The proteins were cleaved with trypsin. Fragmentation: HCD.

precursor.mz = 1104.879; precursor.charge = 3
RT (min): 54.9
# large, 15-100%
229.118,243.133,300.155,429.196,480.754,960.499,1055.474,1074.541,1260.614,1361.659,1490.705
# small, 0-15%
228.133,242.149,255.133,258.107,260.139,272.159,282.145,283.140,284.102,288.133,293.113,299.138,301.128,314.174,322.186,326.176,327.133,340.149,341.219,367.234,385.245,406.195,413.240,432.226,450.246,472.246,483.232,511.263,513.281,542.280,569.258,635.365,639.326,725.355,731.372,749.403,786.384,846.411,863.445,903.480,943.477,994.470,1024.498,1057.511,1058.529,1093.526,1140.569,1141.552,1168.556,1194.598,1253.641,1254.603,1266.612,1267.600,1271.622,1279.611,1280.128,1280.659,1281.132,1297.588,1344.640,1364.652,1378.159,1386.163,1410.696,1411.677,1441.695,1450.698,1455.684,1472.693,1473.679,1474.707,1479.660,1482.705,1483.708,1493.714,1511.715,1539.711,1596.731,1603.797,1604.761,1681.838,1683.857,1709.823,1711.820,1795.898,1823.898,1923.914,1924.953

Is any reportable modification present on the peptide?
Affirmative: carbamidomethylation on K25.

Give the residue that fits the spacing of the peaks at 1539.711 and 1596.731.
That is a gap of 57.020, so it matches glycine (G) (residue mass 57.021).

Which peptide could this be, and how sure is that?
LDALEPDNRIESEGGLIETWNPNNK[+57.0215]QFR, probable, 90%

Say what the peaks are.
960.499: y7, 300.155: b3, 229.118: b2, 1074.541: y8, 1490.705: y11, 1260.614: y9, 1361.659: y10, 243.133: LE internal, 480.754: y7++, 429.196: DALE internal, 1168.556: b21-NH3++, 322.186: y2, 1709.823: b16, 385.245: a4, 450.246: y3, 1057.511: y8-NH3, 1681.838: a16, 1596.731: b15, 1386.163: y23++, 725.355: PDNRIE internal, 228.133: GGL internal, 863.445: y6, 413.240: b4, 749.403: y5, 943.477: y7-NH3, 542.280: b5, 1603.797: y12, 1280.128: y21++, 1483.708: b13 M+1, 846.411: y6-NH3, 1473.679: y11-NH3, 341.219: GGLI internal, 635.365: y4, 1271.622: y21-NH3++, 1482.705: b13, 272.159: a3, 1450.698: y24++, 511.263: PNNK[+57.0215] internal, 1472.693: y11-H2O, 1024.498: b9, 472.246: y7-NH3++, 1539.711: b14, 1344.640: y10-NH3, 639.326: b6, 288.133: TW internal, 483.232: PDNR internal, 282.145: b3-H2O, 432.226: y6++, 786.384: PNNK[+57.0215]QF internal, 301.128: WN internal, 260.139: TW-CO internal, 1266.612: b11, 1441.695: y24-H2O++

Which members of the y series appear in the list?
y2, y3, y4, y5, y6, y7, y8, y9, y10, y11, y12, y21, y23 and y24.

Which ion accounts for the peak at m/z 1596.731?
The ion b15 gives the peak at m/z 1596.731; it corresponds to the first 15 residues (LDALEPDNRIESEGG), charge 1+.